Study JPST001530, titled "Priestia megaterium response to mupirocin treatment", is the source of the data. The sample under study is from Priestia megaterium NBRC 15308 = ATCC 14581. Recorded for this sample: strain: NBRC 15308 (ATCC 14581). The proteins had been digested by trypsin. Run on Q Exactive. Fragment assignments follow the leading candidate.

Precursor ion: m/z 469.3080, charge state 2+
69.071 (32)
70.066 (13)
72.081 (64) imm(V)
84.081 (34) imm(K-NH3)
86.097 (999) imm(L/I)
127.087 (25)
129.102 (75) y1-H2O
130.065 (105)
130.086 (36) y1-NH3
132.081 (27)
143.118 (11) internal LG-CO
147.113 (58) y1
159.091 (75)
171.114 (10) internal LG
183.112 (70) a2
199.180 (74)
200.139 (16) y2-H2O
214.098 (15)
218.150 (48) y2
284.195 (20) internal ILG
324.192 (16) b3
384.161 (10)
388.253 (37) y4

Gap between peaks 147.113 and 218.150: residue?
The spacing comes out at 71.037. That corresponds to alanine (A), residue mass 71.037.

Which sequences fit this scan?
[Gln->pyro-Glu]-QVLILGLAK
Confidence: 98%
Other candidates: none

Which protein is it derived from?
UDP-N-acetylmuramoylalanine--D-glutamate ligase (murD, A0A0B6AVF9), residues 11 to 19.

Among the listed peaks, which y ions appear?
y1, y2 and y4.